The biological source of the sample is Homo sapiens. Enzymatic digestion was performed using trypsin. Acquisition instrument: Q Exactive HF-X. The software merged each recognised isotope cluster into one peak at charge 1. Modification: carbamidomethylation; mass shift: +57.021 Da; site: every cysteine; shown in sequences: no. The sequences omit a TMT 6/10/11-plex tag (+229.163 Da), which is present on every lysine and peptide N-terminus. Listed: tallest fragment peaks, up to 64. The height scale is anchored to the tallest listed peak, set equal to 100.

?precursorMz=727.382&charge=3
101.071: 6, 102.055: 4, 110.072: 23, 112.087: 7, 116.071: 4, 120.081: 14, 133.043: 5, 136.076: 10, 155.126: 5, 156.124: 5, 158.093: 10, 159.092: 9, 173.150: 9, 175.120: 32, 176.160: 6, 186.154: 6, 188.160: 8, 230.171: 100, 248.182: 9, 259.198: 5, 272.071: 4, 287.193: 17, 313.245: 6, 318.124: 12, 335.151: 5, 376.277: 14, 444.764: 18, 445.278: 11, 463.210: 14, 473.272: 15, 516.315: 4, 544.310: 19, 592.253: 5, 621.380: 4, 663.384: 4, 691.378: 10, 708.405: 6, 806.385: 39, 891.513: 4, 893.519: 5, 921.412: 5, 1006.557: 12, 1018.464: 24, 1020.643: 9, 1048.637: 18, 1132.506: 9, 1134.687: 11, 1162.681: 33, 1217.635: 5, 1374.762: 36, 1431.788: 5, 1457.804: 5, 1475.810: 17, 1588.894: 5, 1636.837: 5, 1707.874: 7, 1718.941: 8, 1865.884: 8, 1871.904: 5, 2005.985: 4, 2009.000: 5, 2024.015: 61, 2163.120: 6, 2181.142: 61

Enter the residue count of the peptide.
The peptide is 14 residues long.

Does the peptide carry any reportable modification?
None.

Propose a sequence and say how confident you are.
GWAFKNPDTIEQCR
Estimated confidence: 99%

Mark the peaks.
101.071: imm(Q), 102.055: imm(E), 112.087: imm(R-NH3), 120.081: imm(F), 133.043: imm(C(cam)), 158.093: y1-NH3, 159.092: imm(W), 175.120: y1, 230.171: cleaved tag, 259.198: a1, 287.193: b1, 318.124: y2-NH3, 335.151: y2, 445.278: a2, 463.210: y3, 473.272: b2, 516.315: a3, 544.310: b3, 592.253: y4, 663.384: a4, 691.378: b4, 806.385: y6, 921.412: y7, 1018.464: y8, 1020.643: a5, 1048.637: b5, 1132.506: y9, 1134.687: a6, 1162.681: b6, 1374.762: b8, 1457.804: b9-H2O, 1475.810: b9, 1588.894: b10, 1636.837: y11, 1707.874: y12

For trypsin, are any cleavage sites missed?
Missed cleavages: 1; C-terminal to K5.